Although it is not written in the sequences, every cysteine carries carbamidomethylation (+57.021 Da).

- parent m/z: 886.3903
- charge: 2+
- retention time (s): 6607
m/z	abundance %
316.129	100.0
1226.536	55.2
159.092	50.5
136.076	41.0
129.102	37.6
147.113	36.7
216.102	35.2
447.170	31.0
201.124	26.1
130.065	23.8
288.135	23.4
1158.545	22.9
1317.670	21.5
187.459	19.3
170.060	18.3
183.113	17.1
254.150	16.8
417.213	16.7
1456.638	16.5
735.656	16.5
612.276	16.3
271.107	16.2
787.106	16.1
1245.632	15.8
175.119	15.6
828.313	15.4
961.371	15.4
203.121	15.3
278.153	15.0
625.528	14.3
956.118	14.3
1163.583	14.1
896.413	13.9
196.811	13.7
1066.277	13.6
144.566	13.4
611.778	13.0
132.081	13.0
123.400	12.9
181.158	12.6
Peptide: WEMVSNENFEEVMK (very likely)
PTMs: none; Chemical formula: C77H114N18O26S2; Precursor error: +3.8 ppm; Intensity explained: 41%; Species: Dicentrarchus labrax; Observed mass: 1770.766 Da; Order not shown by the fragments: W1-E2, S5-E7, N8-V12
Fragment assignments:
y1-H2O 129.102
y1 147.113
imm(W) 159.092
y2 278.153
a2 288.135
b2 316.129
b3 447.170
y7 896.413
y10 1226.536
y12 1456.638

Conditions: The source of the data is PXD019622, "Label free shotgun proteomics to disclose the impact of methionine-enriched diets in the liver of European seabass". Organism: Dicentrarchus labrax. European seabass juveniles were fed plant-based diets with four dietary methionine levels (0.77%, 1%, 1.36% and 1.66% w/w; 1% is the reference diet) for 85 days in triplicate tanks. Liver proteomes of three fish per tank (nine per diet) were compared by label-free shotgun proteomics to assess the hepatic response to methionine supplementation. The sample: material: liver; time: 85 days of feeding. The proteins underwent trypsin digestion. Spectrometer: Q Exactive.